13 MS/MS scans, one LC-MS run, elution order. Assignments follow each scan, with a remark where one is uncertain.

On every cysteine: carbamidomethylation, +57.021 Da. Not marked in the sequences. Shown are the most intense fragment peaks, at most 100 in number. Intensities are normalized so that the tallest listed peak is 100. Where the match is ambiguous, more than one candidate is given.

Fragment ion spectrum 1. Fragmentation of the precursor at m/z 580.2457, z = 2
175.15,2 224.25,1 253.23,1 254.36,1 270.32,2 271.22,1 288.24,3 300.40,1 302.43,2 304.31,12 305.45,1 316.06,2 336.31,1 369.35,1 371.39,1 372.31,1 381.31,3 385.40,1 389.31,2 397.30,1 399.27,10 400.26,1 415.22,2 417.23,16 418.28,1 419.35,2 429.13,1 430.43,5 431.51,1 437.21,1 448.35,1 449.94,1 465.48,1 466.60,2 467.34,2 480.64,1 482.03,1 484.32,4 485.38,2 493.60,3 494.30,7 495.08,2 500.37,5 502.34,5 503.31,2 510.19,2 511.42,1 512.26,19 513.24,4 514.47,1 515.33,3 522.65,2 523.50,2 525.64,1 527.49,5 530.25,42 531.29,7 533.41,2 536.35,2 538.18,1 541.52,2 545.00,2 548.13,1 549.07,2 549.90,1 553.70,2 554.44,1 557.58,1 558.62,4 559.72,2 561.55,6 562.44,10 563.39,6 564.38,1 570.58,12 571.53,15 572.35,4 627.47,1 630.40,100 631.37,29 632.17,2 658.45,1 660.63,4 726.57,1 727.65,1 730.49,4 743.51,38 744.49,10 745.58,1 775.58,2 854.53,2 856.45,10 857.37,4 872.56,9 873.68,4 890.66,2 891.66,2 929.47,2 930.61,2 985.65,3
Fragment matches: 304.31 is y2 +ER, 533.41 is y4 +ND, 630.40 is y5 +P, 743.51 is y6 +L, 872.56 is y7 +E, 288.24 is b3 +DN[Deamidated]G, 417.23 is b4 +E, 530.25 is b5 +L, 856.45 is b8 +PND, 515.33 is y4-H2O, 270.32 is b3-H2O, 399.27 is b4-H2O, 512.26 is b5-H2O, 502.34 is a5, 571.53 is precursor-H2O 2+, 418.28 is b4 isotope, 531.29 is b5 isotope, 631.37 is y5 isotope, 744.49 is y6 isotope, 857.37 is b8 isotope, 873.68 is y7 isotope
Candidate sequences:
1. DN[Deamidated]GELPNDER (prob. 98%)
Error: -1.8 ppm
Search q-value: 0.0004
Order not shown by the fragments: D1-G3, N7-D8, E9-R10

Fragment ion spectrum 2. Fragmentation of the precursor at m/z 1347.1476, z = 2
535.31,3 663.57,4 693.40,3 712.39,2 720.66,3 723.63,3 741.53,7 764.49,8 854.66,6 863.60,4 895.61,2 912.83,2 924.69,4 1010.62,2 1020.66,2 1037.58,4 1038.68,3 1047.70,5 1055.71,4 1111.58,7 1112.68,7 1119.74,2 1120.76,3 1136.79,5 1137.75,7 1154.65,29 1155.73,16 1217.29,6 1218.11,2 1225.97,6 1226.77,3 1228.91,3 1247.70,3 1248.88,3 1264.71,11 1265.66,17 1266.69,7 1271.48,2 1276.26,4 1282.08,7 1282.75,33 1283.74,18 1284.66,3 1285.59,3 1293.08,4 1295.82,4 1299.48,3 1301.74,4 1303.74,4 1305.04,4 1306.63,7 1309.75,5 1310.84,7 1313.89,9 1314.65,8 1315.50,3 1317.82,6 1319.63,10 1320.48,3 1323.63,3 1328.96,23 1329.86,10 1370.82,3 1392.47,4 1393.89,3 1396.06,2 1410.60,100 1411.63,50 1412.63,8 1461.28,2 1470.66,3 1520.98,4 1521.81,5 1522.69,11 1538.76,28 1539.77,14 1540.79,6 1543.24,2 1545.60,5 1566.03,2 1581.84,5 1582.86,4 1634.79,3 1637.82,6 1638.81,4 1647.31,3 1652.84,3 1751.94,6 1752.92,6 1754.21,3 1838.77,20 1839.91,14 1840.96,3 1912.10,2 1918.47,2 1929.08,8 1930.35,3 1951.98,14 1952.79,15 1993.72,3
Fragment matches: 535.31 is y4, 663.57 is y5 +Q, 764.49 is y6 +T, 863.60 is y7 +V, 1010.62 is y8 +M[Oxidation], 1111.58 is y9 +T, 1313.89 is y11 +SD, 1410.60 is y12 +P, 1538.76 is y13 +Q, 1637.82 is y14 +V, 1751.94 is y15 +N, 1838.77 is y16 +S, 1951.98 is y17 +L, 741.53 is b7, 854.66 is b8 +L, 1055.71 is b10 +SN, 1154.65 is b11 +V, 1282.75 is b12 +Q, 1581.84 is b15 +PSD, 1929.08 is b18 +TM[Oxidation]V, 1521.81 is y13-NH3, 723.63 is b7-H2O, 924.69 is b9-NH3, 1037.58 is b10-H2O, 1136.79 is b11-H2O, 1137.75 is b11-NH3, 1264.71 is b12-H2O, 1265.66 is b12-NH3, 1912.10 is b18-NH3, 1155.73 is b11 isotope, 1266.69 is b12-NH3 isotope, 1283.74 is b12 isotope, 1411.63 is y12 isotope, 1539.77 is y13 isotope, 1582.86 is b15 isotope, 1638.81 is y14 isotope, 1752.92 is y15 isotope, 1839.91 is y16 isotope, 1952.79 is y17 isotope
Candidate sequences:
1. IEQGSLILSNVQPSDTM[Oxidation]VTQCEAR as its M+1 isotope (prob. 90%)
2. IEQGSLILSNVQ[Deamidated]PSDTM[Oxidation]VTQCEAR (prob. 10%)
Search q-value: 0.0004
Order not shown by the fragments: I1-I7, S14-D15, C21-R24

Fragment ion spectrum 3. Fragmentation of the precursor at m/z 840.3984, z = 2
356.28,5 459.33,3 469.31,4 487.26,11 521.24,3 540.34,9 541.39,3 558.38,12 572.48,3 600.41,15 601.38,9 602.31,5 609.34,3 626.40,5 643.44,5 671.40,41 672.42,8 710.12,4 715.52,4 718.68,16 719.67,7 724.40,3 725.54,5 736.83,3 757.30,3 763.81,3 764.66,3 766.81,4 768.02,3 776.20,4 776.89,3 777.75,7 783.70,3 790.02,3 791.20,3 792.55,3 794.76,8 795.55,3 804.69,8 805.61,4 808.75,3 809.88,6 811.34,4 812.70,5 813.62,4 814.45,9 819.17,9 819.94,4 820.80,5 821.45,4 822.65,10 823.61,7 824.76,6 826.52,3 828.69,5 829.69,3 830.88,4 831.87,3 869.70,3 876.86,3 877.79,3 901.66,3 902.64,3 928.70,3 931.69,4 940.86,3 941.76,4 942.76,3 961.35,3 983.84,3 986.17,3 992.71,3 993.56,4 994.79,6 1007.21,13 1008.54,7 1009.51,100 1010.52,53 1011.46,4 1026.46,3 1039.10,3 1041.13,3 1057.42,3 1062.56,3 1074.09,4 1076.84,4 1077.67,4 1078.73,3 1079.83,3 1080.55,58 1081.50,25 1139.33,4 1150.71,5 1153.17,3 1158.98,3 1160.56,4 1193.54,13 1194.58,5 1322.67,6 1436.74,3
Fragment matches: 609.34 is y5, 724.40 is y6 +D, 811.34 is y7 +S, 1009.51 is y9 +PT, 1080.55 is y10 +A, 1193.54 is y11 +I, 1322.67 is y12 +E, 718.68 is y13 2+ +L, 487.26 is b4, 600.41 is b5 +I, 671.40 is b6 +A, 1062.56 is y10-H2O, 469.31 is b4-H2O, 459.33 is a4, 572.48 is a5, 643.44 is a6, 672.42 is b6 isotope, 1010.52 is y9 isotope, 1081.50 is y10 isotope, 1194.58 is y11 isotope
Candidate sequences:
1. MILEIAPTSDN[Deamidated]DFGR (prob. 90%)
Error: -3.0 ppm
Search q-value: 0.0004
Order not shown by the fragments: M1-I2, P7-T8, N11-R15

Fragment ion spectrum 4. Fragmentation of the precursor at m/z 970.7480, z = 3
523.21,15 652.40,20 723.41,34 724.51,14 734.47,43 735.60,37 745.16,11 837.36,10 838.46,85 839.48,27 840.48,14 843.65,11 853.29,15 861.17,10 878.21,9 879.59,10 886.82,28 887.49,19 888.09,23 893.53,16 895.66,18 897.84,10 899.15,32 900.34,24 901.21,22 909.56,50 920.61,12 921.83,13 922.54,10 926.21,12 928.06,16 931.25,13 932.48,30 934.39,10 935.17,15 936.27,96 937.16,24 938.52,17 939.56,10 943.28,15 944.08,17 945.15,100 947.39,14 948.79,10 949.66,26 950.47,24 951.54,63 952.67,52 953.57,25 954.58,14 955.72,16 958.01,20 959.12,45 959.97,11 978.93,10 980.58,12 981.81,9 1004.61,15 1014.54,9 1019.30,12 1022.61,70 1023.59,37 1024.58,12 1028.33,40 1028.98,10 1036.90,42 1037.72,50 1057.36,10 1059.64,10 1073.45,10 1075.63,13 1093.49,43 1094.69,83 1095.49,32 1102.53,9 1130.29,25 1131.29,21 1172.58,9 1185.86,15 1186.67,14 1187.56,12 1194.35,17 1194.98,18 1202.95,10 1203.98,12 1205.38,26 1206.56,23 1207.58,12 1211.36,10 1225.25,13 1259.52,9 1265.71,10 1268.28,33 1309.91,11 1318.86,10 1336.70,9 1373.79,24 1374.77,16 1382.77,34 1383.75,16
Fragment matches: no assignments
Candidate sequences: unknown

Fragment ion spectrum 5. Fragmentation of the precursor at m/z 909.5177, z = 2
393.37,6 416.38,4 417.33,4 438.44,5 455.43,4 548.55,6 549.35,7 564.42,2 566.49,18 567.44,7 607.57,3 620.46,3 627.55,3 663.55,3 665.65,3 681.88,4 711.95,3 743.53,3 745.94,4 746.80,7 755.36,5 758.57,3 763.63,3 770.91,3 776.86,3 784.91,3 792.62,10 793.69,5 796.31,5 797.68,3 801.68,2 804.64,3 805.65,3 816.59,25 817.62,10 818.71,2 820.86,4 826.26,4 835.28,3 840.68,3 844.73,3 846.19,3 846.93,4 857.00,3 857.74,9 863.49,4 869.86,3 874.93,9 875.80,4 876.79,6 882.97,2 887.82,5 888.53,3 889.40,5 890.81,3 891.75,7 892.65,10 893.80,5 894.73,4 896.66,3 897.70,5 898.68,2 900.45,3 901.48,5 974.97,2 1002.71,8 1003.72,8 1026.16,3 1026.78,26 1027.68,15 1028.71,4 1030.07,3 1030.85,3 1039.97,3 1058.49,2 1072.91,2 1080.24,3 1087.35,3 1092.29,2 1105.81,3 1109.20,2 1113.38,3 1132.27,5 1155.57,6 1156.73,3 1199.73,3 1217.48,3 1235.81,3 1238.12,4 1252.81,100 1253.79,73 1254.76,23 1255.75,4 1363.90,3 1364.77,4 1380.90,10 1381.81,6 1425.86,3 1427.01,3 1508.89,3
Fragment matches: 393.37 is y3 +AFR, 620.46 is y5 +QV, 816.59 is y7 +PV, 1026.78 is y9 +PL, 1252.81 is y11 +PE, 1380.90 is y12 +Q, 1508.89 is y13 +Q, 438.44 is b4, 566.49 is b5 +Q, 663.55 is b6 +P, 792.62 is b7 +E, 1002.71 is b9 +PL, 1425.86 is b13, 1235.81 is y11-NH3, 1363.90 is y12-NH3, 548.55 is b5-H2O, 549.35 is b5-NH3, 567.44 is b5 isotope, 793.69 is b7 isotope, 817.62 is y7 isotope, 1027.68 is y9 isotope, 1253.79 is y11 isotope, 1381.81 is y12 isotope, 1427.01 is b13 isotope
Candidate sequences:
1. PLVQQPEPLPVQVAFR (prob. 99%)
Error: +0.5 ppm
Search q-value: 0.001
Order not shown by the fragments: P1-V3, P8-L9, P10-V11, Q12-V13, A14-R16

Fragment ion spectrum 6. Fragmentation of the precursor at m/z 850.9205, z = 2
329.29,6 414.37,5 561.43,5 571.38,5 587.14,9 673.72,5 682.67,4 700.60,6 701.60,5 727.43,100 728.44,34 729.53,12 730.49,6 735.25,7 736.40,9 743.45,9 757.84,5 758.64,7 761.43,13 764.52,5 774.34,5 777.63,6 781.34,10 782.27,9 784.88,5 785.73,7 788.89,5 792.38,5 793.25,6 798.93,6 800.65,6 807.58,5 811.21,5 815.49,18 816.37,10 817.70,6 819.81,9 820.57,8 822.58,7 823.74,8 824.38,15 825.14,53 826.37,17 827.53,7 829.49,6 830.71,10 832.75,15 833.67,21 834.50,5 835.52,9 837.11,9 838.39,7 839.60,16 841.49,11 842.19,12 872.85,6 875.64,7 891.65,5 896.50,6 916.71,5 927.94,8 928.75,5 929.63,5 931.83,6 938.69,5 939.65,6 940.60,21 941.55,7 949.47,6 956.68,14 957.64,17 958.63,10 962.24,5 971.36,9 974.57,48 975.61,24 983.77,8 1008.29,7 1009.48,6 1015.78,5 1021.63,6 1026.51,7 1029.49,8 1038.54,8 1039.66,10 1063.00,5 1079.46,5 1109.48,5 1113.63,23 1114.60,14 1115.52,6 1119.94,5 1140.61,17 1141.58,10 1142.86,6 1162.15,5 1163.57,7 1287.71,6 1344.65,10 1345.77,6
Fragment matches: 727.43 is y6, 940.60 is y8 +NV, 1039.66 is y9 +V, 1140.61 is y10 +T, 1287.71 is y11 +F, 1344.65 is y12 +G, 414.37 is b5, 561.43 is b6 +F, 761.43 is b8 +TV, 974.57 is b10 +NV, 743.45 is b8-H2O, 842.19 is precursor-H2O 2+, 728.44 is y6 isotope, 941.55 is y8 isotope, 975.61 is b10 isotope, 1141.58 is y10 isotope, 1345.77 is y12 isotope
Candidate sequences:
1. DAGIGFTVNVPWN[Deamidated]GPR (prob. 95%)
Error: -3.2 ppm
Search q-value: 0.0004
Order not shown by the fragments: D1-I4, N9-V10, P11-R16

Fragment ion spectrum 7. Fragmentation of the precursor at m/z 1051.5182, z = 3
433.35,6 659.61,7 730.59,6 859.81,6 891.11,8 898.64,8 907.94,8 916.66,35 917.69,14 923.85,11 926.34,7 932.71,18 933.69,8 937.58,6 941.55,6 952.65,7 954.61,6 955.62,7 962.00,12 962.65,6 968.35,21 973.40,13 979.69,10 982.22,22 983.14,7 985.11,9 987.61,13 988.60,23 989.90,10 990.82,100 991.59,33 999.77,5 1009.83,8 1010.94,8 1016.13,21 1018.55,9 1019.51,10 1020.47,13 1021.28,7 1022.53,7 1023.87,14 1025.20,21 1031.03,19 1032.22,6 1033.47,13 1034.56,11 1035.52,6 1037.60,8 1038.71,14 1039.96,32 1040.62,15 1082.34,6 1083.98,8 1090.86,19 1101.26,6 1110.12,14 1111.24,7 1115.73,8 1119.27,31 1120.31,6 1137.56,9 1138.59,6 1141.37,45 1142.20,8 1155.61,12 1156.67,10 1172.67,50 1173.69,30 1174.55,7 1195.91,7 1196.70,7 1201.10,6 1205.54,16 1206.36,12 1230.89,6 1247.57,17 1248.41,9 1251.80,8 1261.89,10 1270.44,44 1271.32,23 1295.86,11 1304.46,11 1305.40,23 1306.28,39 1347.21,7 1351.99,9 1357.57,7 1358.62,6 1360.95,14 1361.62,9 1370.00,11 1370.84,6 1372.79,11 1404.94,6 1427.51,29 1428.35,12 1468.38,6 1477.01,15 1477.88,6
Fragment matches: 433.35 is y4, 659.61 is y6 +IL, 730.59 is y7 +A, 916.66 is y9 +GE, 987.61 is y10 +A, 1115.73 is y11 +Q, 1172.67 is y12 +G, 1372.79 is y14 +TV, 962.00 is y19 2+, 990.82 is y20 2+ +G, 1039.96 is y21 2+ +V, 1090.86 is y22 2+ +T, 1141.37 is y23 2+ +T, 1205.54 is y24 2+ +E, 1270.44 is y25 2+ +E, 1370.00 is y27 2+ +QA, 1427.51 is y28 2+ +D, 1477.01 is y29 2+ +V, 973.40 is b9, 891.11 is b17 2+, 941.55 is b18 2+ +T, 1019.51 is b20 2+ +VG, 1083.98 is b21 2+ +Q, 1119.27 is b22 2+ +A, 1247.57 is b25 2+ +GEA, 1304.46 is b26 2+ +I, 932.71 is b18-H2O 2+, 1110.12 is b22-H2O 2+, 1155.61 is b11-H2O or y12-NH3, 1360.95 is b27 2+ or y27-H2O 2+, 917.69 is y9 isotope
Candidate sequences:
1. VTVDQAEETTVGQAEEATVGQAGEAILSQAK and a sodium ion in place of a proton (+21.982 Da), position not fixed by the fragments (prob. 90%)

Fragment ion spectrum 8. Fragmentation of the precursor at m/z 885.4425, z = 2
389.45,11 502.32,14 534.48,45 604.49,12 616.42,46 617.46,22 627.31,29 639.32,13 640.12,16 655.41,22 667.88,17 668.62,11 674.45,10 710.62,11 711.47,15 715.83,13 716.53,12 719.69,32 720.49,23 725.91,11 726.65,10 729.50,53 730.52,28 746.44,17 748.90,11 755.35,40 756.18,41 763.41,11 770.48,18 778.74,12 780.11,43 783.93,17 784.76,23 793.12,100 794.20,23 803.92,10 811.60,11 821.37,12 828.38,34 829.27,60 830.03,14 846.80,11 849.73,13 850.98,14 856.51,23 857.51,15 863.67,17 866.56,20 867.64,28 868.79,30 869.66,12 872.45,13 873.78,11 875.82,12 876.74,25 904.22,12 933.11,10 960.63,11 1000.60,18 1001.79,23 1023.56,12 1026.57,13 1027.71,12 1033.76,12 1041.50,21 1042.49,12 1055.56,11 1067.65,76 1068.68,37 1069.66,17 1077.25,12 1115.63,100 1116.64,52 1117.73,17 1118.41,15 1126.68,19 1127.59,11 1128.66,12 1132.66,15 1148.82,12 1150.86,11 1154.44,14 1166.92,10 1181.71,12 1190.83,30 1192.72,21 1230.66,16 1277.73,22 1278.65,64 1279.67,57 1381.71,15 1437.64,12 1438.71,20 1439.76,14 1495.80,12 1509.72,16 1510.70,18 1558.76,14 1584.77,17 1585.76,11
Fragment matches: 502.32 is y4, 616.42 is y5 +N, 729.50 is y6 +I, 828.38 is y7 +V, 1000.60 is y9 +DG, 1115.63 is y10 +N[Deamidated], 1278.65 is y11 +Y, 1438.71 is y12 +C, 719.69 is y12 2+, 1509.72 is y13 +A, 755.35 is y13 2+, 829.27 is y14 2+ +F, 655.41 is b5, 770.48 is b6 +N[Deamidated], 1041.50 is b9 +DGV, 1381.71 is b12 +INL, 711.47 is y6-H2O, 627.31 is a5, 876.74 is precursor-H2O 2+, 617.46 is y5 isotope, 730.52 is y6 isotope, 1042.49 is b9 isotope, 1116.64 is y10 isotope, 1279.67 is y11 isotope, 1439.76 is y12 isotope, 1510.70 is y13 isotope
Candidate sequences:
1. LFACYN[Deamidated]DGVINLLEK (prob. 98%)
Error: -0.1 ppm
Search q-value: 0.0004
Order not shown by the fragments: D7-G8, L13-K15

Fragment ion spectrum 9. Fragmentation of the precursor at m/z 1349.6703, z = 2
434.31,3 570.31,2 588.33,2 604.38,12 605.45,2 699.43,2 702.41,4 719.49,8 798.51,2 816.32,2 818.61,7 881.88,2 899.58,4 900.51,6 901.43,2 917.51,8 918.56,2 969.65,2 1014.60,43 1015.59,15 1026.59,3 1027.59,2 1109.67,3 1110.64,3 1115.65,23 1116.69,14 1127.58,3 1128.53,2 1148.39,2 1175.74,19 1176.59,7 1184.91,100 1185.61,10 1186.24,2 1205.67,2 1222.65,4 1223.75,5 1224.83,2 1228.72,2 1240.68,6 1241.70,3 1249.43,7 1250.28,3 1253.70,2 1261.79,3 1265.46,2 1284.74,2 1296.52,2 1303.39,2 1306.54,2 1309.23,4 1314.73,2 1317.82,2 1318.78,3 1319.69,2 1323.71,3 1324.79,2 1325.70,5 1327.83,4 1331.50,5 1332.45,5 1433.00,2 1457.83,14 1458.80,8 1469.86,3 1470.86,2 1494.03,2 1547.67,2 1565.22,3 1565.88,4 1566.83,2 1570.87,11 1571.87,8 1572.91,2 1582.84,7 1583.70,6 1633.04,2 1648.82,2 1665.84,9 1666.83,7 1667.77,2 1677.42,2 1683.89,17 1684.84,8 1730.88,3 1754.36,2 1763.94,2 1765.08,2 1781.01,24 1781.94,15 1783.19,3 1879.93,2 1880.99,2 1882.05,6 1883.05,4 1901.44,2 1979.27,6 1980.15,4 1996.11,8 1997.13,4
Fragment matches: 434.31 is y4, 604.38 is y6 +GI, 719.49 is y7 +D, 818.61 is y8 +V, 917.51 is y9 +V, 1014.60 is y10 +P, 1115.65 is y11 +T, 1457.83 is y14 +DNI, 1570.87 is y15 +I, 1683.89 is y16 +I, 1781.01 is y17 +P, 1882.05 is y18 +T, 1184.91 is y22 2+, 1128.53 is b10, 1684.84 is b15, 899.58 is y9-H2O, 1325.70 is y13-NH3, 1223.75 is b11-H2O, 1565.88 is b14-H2O, 605.45 is y6 isotope, 918.56 is y9 isotope, 1116.69 is y11 isotope, 1224.83 is b11-H2O isotope, 1458.80 is y14 isotope, 1571.87 is y15 isotope, 1883.05 is y18 isotope
Candidate sequences:
1. SLEPCDN[Deamidated]TPIIDNITPVVDGISAEK (prob. 90%)
Error: +7.6 ppm
Order not shown by the fragments: S1-E3, P4-N7, D12-I14, G20-I21, S22-K25

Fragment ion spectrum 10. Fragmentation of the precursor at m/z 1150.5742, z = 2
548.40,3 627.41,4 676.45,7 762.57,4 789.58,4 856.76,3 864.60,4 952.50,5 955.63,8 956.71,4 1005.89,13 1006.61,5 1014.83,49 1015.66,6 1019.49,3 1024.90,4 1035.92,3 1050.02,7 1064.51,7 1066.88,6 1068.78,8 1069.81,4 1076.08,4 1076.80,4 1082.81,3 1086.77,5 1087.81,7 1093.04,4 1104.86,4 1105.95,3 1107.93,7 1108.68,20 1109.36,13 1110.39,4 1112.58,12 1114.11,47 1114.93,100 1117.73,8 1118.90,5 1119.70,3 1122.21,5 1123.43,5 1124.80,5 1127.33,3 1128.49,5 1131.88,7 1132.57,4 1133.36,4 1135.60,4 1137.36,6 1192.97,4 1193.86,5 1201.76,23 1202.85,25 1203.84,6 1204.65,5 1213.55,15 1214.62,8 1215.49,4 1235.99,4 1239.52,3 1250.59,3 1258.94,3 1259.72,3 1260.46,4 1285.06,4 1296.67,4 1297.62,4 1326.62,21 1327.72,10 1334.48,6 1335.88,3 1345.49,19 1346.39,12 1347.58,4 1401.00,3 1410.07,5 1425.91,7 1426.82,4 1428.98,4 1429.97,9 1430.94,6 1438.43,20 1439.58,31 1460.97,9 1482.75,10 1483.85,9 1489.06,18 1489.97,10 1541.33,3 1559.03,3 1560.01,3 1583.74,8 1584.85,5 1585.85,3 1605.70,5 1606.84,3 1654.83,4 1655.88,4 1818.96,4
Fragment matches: 548.40 is y4, 676.45 is y5 +Q, 952.50 is y7 +YI, 1112.58 is y8 +C, 1213.55 is y9 +T, 1326.62 is y10 +L, 1482.75 is y12 +GV, 1583.74 is y13 +T, 1654.83 is y14 +A, 1014.83 is y17 2+ +PIY, 1114.93 is y19 2+ +TV, 1086.77 is b11, 627.41 is b6-H2O, 955.63 is b10-H2O, 956.71 is b10-H2O isotope, 1214.62 is y9 isotope, 1327.72 is y10 isotope, 1483.85 is y12 isotope, 1584.85 is y13 isotope, 1655.88 is y14 isotope
Candidate sequences:
1. ATVPIYATGVLTCYIQEEDR as its M+1 isotope (prob. 99%)
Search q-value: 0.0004
Order not shown by the fragments: T2-V3, P4-Y6, G9-V10, Y14-I15, E17-R20

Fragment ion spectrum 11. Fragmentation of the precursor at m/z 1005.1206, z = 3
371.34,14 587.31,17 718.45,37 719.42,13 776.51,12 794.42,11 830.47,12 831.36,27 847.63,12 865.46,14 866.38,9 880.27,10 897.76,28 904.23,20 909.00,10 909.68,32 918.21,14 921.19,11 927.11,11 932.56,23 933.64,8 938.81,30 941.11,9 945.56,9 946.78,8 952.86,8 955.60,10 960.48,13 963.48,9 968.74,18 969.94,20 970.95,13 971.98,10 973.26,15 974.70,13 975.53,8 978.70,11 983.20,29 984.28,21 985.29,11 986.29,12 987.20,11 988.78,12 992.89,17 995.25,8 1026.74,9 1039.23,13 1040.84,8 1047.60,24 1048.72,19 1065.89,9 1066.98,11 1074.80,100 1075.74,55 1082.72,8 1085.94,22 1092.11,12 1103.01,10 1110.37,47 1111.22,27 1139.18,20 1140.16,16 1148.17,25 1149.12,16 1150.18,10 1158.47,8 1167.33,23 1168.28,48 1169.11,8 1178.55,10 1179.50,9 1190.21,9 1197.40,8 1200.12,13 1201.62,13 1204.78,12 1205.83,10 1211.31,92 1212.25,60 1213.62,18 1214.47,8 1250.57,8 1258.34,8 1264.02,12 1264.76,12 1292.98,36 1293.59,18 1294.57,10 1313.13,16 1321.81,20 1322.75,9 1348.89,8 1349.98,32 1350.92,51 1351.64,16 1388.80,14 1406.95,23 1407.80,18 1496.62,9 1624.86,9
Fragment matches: 371.34 is y3 +PVR, 587.31 is y5 +TD, 718.45 is y6 +M, 831.36 is y7 +L, 932.56 is y8 +T, 1047.60 is y9 +D, 1178.55 is y10 +M, 1388.80 is y12 +PL, 830.47 is y14 2+ +RD, 904.23 is y15 2+ +F, 968.74 is y16 2+ +E, 1074.80 is y18 2+ +PD, 1110.37 is y19 2+ +A, 1211.31 is y21 2+ +SD, 1292.98 is y22 2+ +Y, 1349.98 is y23 2+ +D, 1406.95 is y24 2+ +I, 794.42 is b7, 865.46 is b8 +A, 1624.86 is b14, 918.21 is b16 2+ +PL, 1148.17 is b20 2+, 1213.62 is b21 2+ +M, 1264.02 is b22 2+ +T, 1321.81 is b23 2+ +D, 1082.72 is b19-H2O 2+, 1204.78 is b21-H2O 2+, 719.42 is y6 isotope, 866.38 is b8 isotope, 933.64 is y8 isotope, 1048.72 is y9 isotope, 1179.50 is y10 isotope
Candidate sequences:
1. AEIDYSDAPDEFRDPLMDTLMTDPVR as its M+1 isotope (prob. 75%)

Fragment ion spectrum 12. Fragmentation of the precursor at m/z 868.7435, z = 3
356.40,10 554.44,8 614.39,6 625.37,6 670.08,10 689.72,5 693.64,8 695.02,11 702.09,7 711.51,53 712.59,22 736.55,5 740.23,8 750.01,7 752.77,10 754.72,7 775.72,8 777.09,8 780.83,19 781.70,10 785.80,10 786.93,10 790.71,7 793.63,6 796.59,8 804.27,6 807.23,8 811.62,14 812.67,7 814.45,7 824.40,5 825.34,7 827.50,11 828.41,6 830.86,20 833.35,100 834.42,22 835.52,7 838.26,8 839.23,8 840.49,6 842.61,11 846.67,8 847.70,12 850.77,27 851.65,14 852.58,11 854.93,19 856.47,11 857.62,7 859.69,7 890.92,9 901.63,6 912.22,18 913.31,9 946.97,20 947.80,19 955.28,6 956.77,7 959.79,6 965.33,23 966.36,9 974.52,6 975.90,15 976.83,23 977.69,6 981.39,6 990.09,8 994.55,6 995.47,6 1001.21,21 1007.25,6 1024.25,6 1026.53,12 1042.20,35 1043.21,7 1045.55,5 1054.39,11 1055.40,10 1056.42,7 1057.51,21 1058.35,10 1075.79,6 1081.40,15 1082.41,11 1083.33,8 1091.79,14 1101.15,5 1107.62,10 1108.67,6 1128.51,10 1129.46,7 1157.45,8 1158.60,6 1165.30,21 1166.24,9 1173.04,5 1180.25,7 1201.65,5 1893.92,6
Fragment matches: 614.39 is y5, 711.51 is y6 +P, 356.40 is y6 2+, 824.40 is y7 +L, 1054.39 is y9 +DD, 1201.65 is y10 +F, 990.09 is y16 2+, 625.37 is b6, 811.62 is b7 +W, 702.09 is b12 2+, 833.35 is b14 2+ +FD, 946.97 is b16 2+ +DL, 995.47 is b17 2+ +P, 1128.51 is a10, 712.59 is y6 isotope, 812.67 is b7 isotope
Candidate sequences:
1. EGQNPVWSEEFVFDDLPPDINR as its M+1 isotope (prob. 85%)
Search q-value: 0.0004
Order not shown by the fragments: E1-V6, S8-V12, P18-R22

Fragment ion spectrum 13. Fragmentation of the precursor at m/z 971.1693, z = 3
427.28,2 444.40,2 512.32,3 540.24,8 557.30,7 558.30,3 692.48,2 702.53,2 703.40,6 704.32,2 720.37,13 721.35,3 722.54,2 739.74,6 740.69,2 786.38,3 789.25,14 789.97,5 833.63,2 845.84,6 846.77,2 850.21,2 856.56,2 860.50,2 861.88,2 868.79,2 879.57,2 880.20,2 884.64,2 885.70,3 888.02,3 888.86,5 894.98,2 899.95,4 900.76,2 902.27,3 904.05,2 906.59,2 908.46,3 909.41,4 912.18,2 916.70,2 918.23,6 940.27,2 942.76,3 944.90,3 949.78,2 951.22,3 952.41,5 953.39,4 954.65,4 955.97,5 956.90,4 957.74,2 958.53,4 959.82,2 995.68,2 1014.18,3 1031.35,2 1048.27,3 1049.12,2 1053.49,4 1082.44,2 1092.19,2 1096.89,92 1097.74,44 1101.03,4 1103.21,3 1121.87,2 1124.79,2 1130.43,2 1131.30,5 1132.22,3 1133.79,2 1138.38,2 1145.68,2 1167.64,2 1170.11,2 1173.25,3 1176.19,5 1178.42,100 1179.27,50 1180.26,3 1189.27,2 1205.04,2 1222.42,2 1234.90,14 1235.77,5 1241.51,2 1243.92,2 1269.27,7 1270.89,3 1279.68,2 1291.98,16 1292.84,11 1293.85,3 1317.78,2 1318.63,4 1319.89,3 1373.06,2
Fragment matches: 1048.27 is y19 2+, 1096.89 is y20 2+ +P, 1178.42 is y21 2+ +Y, 1234.90 is y22 2+ +I, 1291.98 is y23 2+ +N[Deamidated], 557.30 is b5, 720.37 is b6 +Y, 540.24 is b5-NH3, 789.25 is y15 2+ or y7, 558.30 is b5 isotope, 721.35 is b6 isotope
Candidate sequences:
1. NDVN[Deamidated]IYPEYILPGIAHLAQDDATIVR (prob. 45%)
2. N[Deamidated]DVNIYPEYILPGIAHLAQDDATIVR (prob. 40%)

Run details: Sample species: Mus musculus. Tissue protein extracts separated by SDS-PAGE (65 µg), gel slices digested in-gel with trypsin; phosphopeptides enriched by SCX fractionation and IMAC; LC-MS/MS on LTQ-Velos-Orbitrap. The peptides come from proteins digested with trypsin. The technique used to fragment the peptides was CID. Expect fragment mass errors of up to 0.5 m/z.